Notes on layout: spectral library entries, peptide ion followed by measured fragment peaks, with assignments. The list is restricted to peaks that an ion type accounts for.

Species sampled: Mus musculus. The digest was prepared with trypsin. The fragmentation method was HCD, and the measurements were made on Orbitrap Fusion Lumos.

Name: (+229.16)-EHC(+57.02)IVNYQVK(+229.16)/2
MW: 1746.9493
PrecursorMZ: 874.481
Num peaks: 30
230.170 999 cleaved tag
298.097 161 internal-HC(+57.02)
331.218 267 a1+
359.213 681 b1+
376.276 643 y1+
468.277 205 a2+
475.345 428 y2+
491.753 129 b6++
496.272 508 b2+
603.403 345 y3+
628.308 439 a3+
656.303 988 b3+
741.393 316 a4+
766.467 278 y4+
769.387 639 b4+
840.459 140 a5+
863.488 88 y5-NH3+
865.970 108 parent-NH3++
868.455 594 b5+
880.510 528 y5+
979.578 431 y6+
982.498 608 b6+
1092.662 294 y7+
1117.566 185 a7+
1145.561 348 b7+
1245.625 93 a8+
1252.692 317 y8+
1273.621 395 b8+
1372.693 204 b9+
1389.751 170 y9+
Confidence in the match: secure